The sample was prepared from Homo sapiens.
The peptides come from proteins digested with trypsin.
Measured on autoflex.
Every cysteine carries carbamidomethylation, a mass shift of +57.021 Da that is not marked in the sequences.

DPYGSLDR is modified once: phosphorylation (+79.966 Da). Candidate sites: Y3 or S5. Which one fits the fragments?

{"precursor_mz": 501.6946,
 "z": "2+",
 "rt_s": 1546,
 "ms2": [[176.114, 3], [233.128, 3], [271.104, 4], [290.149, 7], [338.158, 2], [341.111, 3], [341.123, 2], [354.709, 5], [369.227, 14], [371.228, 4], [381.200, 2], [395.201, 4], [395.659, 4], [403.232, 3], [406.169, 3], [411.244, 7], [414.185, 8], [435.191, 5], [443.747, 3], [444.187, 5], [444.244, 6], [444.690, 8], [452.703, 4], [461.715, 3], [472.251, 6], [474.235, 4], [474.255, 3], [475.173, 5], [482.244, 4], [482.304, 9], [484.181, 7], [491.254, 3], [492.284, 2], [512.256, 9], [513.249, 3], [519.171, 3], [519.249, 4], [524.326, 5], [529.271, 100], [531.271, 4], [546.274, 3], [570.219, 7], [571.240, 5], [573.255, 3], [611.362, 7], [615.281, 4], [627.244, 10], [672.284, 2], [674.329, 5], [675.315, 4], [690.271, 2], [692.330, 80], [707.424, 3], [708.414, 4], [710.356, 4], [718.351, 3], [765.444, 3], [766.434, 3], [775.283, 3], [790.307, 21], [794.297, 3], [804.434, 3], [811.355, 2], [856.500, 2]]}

y(4) at 570.219 and y(5) at 627.244 will fit S5 but will not fit Y3. The modified site is S5, giving DPYGS[+79.9663]LDR.

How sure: 0.99
Assigned peaks: 290.149 = y(2) | 395.201 = y(7)-H3PO4++ | 395.659 = y(6)++ | 403.232 = y(3) | 444.187 = y(7)++ | 452.703 = prec-H3PO4++ | 472.251 = y(4)-H3PO4 | 529.271 = y(5)-H3PO4 | 570.219 = y(4) | 615.281 = b(6)-H3PO4 | 627.244 = y(5) | 692.330 = y(6)-H3PO4 | 790.307 = y(6)